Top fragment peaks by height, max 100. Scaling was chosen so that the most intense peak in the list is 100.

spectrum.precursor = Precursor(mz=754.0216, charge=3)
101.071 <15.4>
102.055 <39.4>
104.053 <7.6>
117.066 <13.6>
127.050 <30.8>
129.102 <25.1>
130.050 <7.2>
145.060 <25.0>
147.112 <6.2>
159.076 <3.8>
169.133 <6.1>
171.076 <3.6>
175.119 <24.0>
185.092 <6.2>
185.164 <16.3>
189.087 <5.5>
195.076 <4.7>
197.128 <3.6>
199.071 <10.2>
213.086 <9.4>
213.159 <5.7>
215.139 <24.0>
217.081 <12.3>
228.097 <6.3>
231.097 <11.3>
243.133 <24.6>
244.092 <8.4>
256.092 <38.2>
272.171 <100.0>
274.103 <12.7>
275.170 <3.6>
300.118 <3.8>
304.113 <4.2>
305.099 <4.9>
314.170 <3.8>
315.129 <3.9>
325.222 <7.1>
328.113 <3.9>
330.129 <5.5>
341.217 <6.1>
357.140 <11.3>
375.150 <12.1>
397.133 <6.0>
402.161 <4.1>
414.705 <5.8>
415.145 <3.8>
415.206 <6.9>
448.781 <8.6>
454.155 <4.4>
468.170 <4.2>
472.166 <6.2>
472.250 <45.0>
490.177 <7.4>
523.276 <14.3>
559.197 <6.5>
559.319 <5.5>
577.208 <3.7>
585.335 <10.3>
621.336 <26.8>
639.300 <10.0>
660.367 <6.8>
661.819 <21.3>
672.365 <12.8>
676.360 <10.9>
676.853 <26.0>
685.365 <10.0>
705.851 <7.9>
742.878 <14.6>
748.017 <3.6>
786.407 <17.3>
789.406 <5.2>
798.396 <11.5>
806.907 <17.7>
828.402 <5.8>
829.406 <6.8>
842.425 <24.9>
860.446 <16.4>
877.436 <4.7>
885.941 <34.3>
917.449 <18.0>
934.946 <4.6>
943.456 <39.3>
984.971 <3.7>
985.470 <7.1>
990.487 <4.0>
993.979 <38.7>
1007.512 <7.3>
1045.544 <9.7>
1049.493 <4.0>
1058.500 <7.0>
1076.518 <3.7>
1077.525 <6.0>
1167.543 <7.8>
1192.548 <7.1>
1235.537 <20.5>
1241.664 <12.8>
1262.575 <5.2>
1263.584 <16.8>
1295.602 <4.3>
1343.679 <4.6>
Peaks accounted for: imm. Q = 101.071 | imm. E = 102.055 | imm. M = 104.053 | a2+ = 117.066 | b2-H2O+ = 127.050 | b2+ = 145.060 | int(SA) = 159.076 | int(PV-CO) = 169.133 | y1+ = 175.119 | int(SE-CO) = 189.087 | int(PV) = 197.128 | int(SE-H2O) = 199.071 | int(ET-H2O) = 213.086 | int(SE) = 217.081 | int(ET) = 231.097 | int(QD) = 244.092 | b3-H2O+ = 256.092 | b3+ = 274.103 | int(TDS) = 304.113 | int(AQD) = 315.129 | int(PVK) = 325.222 | b4-H2O+ = 357.140 | b4+ = 375.150 | int(DSAQ) = 402.161 | b5-H2O+ = 472.166 | y4+ = 472.250 | b5+ = 490.177 | y9++ = 523.276 | b6-H2O+ = 559.197 | b6+ = 577.208 | y5+ = 585.335 | y11++ = 621.336 | y6+ = 672.365 | y12-H2O++ = 676.360 | y12-NH3++ = 676.853 | y12++ = 685.365 | y13++ = 742.878 | p-H2O+++ = 748.017 | y7+ = 786.407 | y14-NH3++ = 798.396 | y14++ = 806.907 | y15++ = 842.425 | y16-NH3++ = 877.436 | y16++ = 885.941 | y8+ = 917.449 | y17-NH3++ = 934.946 | y17++ = 943.456 | y18-H2O++ = 984.971 | y18-NH3++ = 985.470 | y18++ = 993.979 | y9+ = 1045.544 | y19-H2O++ = 1049.493 | y19++ = 1058.500 | y11+ = 1241.664
Likeliest peptide: GSETDSAQDQPVKMNSLPAER (confidence 99%)
Modified residues: none
Precursor mass error: -0.3 ppm
Matched intensity: 62%

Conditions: Sample organism: Homo sapiens. Experimental condition: method: strong cation exchange fractionation; extract: strong cation exchange peptide fraction; fraction: SCX fraction 3. The proteins were cleaved with trypsin. The technique used to fragment the peptides was HCD.